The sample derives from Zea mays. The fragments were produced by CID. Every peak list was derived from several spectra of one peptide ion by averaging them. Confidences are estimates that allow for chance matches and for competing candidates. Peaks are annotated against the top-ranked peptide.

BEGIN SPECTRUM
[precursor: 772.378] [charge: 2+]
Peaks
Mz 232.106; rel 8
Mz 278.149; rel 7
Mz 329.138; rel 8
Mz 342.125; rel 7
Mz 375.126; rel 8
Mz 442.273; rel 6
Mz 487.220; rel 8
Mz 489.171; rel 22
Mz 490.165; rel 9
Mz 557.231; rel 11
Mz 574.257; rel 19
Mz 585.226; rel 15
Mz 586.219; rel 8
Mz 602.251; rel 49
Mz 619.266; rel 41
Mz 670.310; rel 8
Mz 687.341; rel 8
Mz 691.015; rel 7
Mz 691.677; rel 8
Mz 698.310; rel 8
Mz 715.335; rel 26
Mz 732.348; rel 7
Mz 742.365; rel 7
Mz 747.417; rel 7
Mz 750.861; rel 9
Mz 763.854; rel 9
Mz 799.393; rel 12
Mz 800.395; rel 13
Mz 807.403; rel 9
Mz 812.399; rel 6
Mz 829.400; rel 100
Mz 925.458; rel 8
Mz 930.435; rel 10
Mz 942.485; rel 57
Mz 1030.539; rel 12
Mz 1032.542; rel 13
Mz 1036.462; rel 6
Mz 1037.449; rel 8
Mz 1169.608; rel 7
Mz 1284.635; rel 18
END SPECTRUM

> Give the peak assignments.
{"y2 +MK": 278.149, "y5 +PED": 619.266, "y6 +L": 732.348, "y7 +P": 829.400, "y8 +L": 942.485, "y10 +NI": 1169.608, "y11 +D": 1284.635, "b3 +C[+57.0215]VD": 375.126, "b4 +N": 489.171, "b5 +I": 602.251, "b6 +L": 715.335, "b8 +PL": 925.458, "b5-NH3": 585.226, "b6-NH3": 698.310, "a2": 232.106, "a5": 574.257, "a6": 687.341, "p-NH3++": 763.854, "int(VDN)": 329.138, "int(PED)": 342.125}

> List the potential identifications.
C[+57.0215]VDNILPLPEDMK, very strong

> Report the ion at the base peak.
The signal at m/z 829.400 corresponds to y7, namely the last 7 residues (PLPEDMK), charge 1+.

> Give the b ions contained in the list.
b3, b4, b5, b6 and b8.